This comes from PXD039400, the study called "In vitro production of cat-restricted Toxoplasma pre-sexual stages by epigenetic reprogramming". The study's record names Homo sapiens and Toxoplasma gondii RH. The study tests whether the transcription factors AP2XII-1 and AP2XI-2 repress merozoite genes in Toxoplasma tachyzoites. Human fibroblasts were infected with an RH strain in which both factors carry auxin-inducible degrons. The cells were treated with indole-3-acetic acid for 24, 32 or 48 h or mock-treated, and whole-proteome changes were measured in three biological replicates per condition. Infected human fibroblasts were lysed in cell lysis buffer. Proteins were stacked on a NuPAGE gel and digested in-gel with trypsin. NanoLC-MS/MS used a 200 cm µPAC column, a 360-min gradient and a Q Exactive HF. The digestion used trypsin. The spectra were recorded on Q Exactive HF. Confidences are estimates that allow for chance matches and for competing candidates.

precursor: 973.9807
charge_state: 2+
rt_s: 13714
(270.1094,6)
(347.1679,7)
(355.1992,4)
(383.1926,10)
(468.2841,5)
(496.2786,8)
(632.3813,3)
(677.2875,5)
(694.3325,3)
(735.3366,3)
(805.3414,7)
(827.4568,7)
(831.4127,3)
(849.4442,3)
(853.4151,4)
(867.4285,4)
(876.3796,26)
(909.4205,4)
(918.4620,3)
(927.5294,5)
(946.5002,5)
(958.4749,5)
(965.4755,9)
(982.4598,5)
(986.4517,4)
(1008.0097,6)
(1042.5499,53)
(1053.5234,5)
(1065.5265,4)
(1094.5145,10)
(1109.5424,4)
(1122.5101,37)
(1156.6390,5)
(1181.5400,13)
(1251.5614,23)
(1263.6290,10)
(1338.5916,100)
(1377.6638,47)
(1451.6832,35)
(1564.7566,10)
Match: LPGDLLSEFVAQQSDGDR [99%]
PTMs: none
Chemical formula: C83H131N23O31
Theoretical neutral mass: 1945.9381 Da
Precursor mass error: +4.5 ppm
Intensity explained: 57%
Bonds covered: 9 of 17
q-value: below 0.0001
From protein: WD domain, G-beta repeat-containing protein (BN1205_096360, B6K8S4)
Residues: 135-152
Peak annotations: int(PGD) = 270.1094, y3 = 347.1679, a4 = 355.1992, b4 = 383.1926, a5 = 468.2841, b5 = 496.2786, y6 = 677.2875, y7 = 805.3414, y8 = 876.3796, prec-NH3++ = 965.4755, y10 = 1122.5101, y11 = 1251.5614, y12 = 1338.5916, y13 = 1451.6832, y14 = 1564.7566